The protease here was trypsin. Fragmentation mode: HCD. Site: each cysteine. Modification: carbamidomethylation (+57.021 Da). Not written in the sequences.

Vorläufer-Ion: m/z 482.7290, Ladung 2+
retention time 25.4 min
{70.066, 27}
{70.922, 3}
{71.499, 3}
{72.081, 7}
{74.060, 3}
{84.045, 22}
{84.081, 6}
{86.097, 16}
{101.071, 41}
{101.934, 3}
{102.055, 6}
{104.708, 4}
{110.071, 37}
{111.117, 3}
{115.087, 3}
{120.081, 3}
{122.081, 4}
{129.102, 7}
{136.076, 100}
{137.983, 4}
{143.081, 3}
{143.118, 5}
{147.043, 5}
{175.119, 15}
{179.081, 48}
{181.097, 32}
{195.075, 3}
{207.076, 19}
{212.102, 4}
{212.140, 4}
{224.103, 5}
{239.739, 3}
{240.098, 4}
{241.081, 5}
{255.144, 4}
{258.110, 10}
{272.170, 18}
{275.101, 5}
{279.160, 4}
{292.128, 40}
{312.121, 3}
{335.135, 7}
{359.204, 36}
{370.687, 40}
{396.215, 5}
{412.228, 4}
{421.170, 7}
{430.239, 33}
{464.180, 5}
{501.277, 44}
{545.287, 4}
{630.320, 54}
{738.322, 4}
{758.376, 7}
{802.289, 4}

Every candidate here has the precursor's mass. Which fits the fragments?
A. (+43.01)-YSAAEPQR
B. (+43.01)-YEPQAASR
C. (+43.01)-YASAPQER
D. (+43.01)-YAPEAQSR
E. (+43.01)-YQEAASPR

(+43.01)-YQEAASPR, listed as E. Counting the matched b and y ions gives 3 for A, 3 for B, 3 for C, 3 for D and 10 for E.

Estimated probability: 0.99
Fragment assignments: 136.08 [Imm-Y], 630.32 [y6], 179.08 [a1], 501.28 [y5], 101.07 [Imm-Q], 370.69 [y7-18^2], 359.20 [y3], 430.24 [y4], 70.07 [Imm-P], 84.05 [Imm-E-18], 207.08 [b1], 272.17 [y2], 175.12 [y1], 258.11 [internal QE], 335.14 [b2], 758.38 [y7], 102.06 [Imm-E], 464.18 [b3], 412.23 [y4-18], 255.14 [y2-17], 240.10 [internal QE-18], 115.09 [internal AA-28], 143.08 [internal AA]